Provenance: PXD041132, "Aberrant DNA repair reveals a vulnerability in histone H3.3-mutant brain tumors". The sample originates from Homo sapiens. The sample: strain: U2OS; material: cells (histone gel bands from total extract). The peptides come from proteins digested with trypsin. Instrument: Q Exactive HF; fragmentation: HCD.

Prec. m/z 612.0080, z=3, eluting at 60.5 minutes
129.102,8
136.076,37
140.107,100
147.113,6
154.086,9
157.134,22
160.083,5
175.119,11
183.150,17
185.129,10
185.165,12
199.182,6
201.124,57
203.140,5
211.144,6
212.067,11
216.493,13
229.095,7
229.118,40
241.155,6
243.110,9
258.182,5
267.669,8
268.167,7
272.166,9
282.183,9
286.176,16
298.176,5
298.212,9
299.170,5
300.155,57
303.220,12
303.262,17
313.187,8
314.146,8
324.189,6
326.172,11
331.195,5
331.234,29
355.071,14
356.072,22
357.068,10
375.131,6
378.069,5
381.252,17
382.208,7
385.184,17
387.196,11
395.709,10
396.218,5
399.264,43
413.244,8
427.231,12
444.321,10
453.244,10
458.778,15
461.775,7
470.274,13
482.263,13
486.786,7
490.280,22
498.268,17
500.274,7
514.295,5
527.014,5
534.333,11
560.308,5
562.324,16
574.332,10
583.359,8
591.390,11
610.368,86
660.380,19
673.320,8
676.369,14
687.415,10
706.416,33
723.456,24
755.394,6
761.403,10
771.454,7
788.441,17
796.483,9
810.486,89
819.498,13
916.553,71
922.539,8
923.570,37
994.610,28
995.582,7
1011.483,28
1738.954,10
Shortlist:
#1 K[Propionyl]TLYNNQPIDFLK[Propionyl]K | 50%
#2 [Propionyl]-KTLYNNQPIDFLK[Propionyl]K | 40%
The site of the modification is ambiguous.
Protein: Bleomycin hydrolase (BLMH, Q13867); Observed mass: 1833.002 Da
Fragment assignments (first sequence):
ion	m/z
y1-H2O	129.10
Imm-Y	136.08
y1	147.11
a1	157.13
a2	258.18
b2-H2O	268.17
b2	286.18
int PID	326.17
y2	331.23
b3-H2O	381.25
b6-NH3^2+	387.20
b6^2+	395.71
b3	399.26
y3	444.32
int NQPI	453.24
y7^2+	458.78
y8-NH3^2+	514.30
a4	534.33
int DFLK[Propionyl]	560.31
b4	562.32
y4	591.39
b5	676.37
y5	706.42
y6	819.50
y7	916.55